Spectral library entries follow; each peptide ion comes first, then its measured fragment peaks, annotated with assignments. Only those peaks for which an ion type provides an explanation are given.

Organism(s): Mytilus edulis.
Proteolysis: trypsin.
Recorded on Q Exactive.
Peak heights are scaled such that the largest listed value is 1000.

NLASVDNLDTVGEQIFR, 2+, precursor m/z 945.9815
mz = 175.119 | I = 107 | assignment = y1; mz = 183.113 | I = 147 | assignment = internal TV-H2O; mz = 187.108 | I = 38 | assignment = internal SV; mz = 200.139 | I = 597 | assignment = a2; mz = 201.123 | I = 121 | assignment = internal TV
mz = 211.107 | I = 116 | assignment = b2-NH3; mz = 228.134 | I = 610 | assignment = b2; mz = 229.118 | I = 241 | assignment = internal LD; mz = 282.144 | I = 106 | assignment = b3-NH3; mz = 299.171 | I = 311 | assignment = b3
mz = 315.130 | I = 40 | assignment = internal GEQ; mz = 322.186 | I = 140 | assignment = y2; mz = 368.193 | I = 275 | assignment = b4-H2O; mz = 373.170 | I = 76 | assignment = internal ASVD; mz = 386.202 | I = 103 | assignment = b4
mz = 435.271 | I = 74 | assignment = y3; mz = 467.262 | I = 41 | assignment = b5-H2O; mz = 563.331 | I = 258 | assignment = y4; mz = 749.395 | I = 778 | assignment = y6; mz = 848.459 | I = 226 | assignment = y7
mz = 949.510 | I = 807 | assignment = y8; mz = 1064.537 | I = 847 | assignment = y9; mz = 1177.623 | I = 307 | assignment = y10; mz = 1274.633 | I = 94 | assignment = y11-NH3; mz = 1291.663 | I = 513 | assignment = y11
mz = 1389.674 | I = 140 | assignment = y12-NH3; mz = 1406.692 | I = 1000 | assignment = y12; mz = 1488.739 | I = 38 | assignment = y13-NH3; mz = 1505.761 | I = 277 | assignment = y13; mz = 1575.763 | I = 104 | assignment = y14-NH3
mz = 1592.793 | I = 656 | assignment = y14; mz = 1663.822 | I = 365 | assignment = y15
ID confidence: confident

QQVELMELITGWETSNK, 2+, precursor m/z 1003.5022
mz = 147.112 | I = 64 | assignment = y1; mz = 159.091 | I = 76 | assignment = immonium W; mz = 201.122 | I = 58 | assignment = internal VE-CO; mz = 215.138 | I = 60 | assignment = internal IT; mz = 228.133 | I = 50 | assignment = internal QV
mz = 229.117 | I = 206 | assignment = internal VE; mz = 239.113 | I = 278 | assignment = b2-H2O; mz = 240.097 | I = 569 | assignment = b2-NH3; mz = 244.107 | I = 48 | assignment = internal GW; mz = 244.130 | I = 50 | assignment = y2-NH3
mz = 257.124 | I = 313 | assignment = b2; mz = 261.155 | I = 97 | assignment = y2; mz = 338.178 | I = 166 | assignment = b3-H2O; mz = 339.166 | I = 608 | assignment = b3-NH3; mz = 342.202 | I = 86 | assignment = internal VEL
mz = 348.185 | I = 191 | assignment = y3; mz = 356.192 | I = 173 | assignment = b3; mz = 374.173 | I = 72 | assignment = internal ELM; mz = 449.235 | I = 386 | assignment = y4; mz = 467.223 | I = 266 | assignment = b4-H2O
mz = 468.207 | I = 621 | assignment = b4-NH3; mz = 578.276 | I = 285 | assignment = y5; mz = 580.307 | I = 213 | assignment = b5-H2O; mz = 581.295 | I = 409 | assignment = b5-NH3; mz = 712.330 | I = 96 | assignment = b6-NH3
mz = 729.362 | I = 54 | assignment = b6; mz = 764.354 | I = 221 | assignment = y6; mz = 821.377 | I = 611 | assignment = y7; mz = 840.391 | I = 172 | assignment = b7-H2O; mz = 904.405 | I = 54 | assignment = y8-H2O
mz = 922.420 | I = 1000 | assignment = y8; mz = 953.467 | I = 255 | assignment = b8-H2O; mz = 971.482 | I = 87 | assignment = b8; mz = 994.495 | I = 252 | assignment = precursor-H2O²⁺; mz = 1035.511 | I = 553 | assignment = y9
mz = 1066.561 | I = 60 | assignment = b9-H2O; mz = 1148.594 | I = 445 | assignment = y10; mz = 1259.630 | I = 149 | assignment = y11-H2O; mz = 1277.635 | I = 536 | assignment = y11; mz = 1408.668 | I = 601 | assignment = y12
mz = 1521.748 | I = 383 | assignment = y13; mz = 1650.786 | I = 332 | assignment = y14; mz = 1749.861 | I = 177 | assignment = y15
ID confidence: confident

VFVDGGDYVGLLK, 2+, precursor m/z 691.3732
mz = 120.081 | I = 1000 | assignment = immonium F; mz = 129.102 | I = 138 | assignment = y1-H2O; mz = 130.086 | I = 52 | assignment = y1-NH3; mz = 136.076 | I = 138 | assignment = immonium Y; mz = 147.113 | I = 113 | assignment = y1
mz = 171.112 | I = 35 | assignment = internal GL; mz = 187.107 | I = 29 | assignment = internal VD-CO; mz = 215.102 | I = 49 | assignment = internal VD; mz = 219.149 | I = 937 | assignment = a2; mz = 247.144 | I = 515 | assignment = b2
mz = 260.197 | I = 76 | assignment = y2; mz = 272.123 | I = 17 | assignment = internal VDG; mz = 345.104 | I = 56 | assignment = internal DGGD; mz = 362.171 | I = 42 | assignment = internal FVD; mz = 373.280 | I = 40 | assignment = y3
mz = 430.302 | I = 265 | assignment = y4; mz = 529.370 | I = 77 | assignment = y5; mz = 807.454 | I = 27 | assignment = y7; mz = 864.488 | I = 51 | assignment = y8; mz = 921.501 | I = 221 | assignment = y9
mz = 1018.516 | I = 27 | assignment = y10-H2O; mz = 1019.498 | I = 31 | assignment = y10-NH3; mz = 1036.530 | I = 450 | assignment = y10; mz = 1135.597 | I = 284 | assignment = y11; mz = 1282.663 | I = 16 | assignment = y12
ID confidence: confident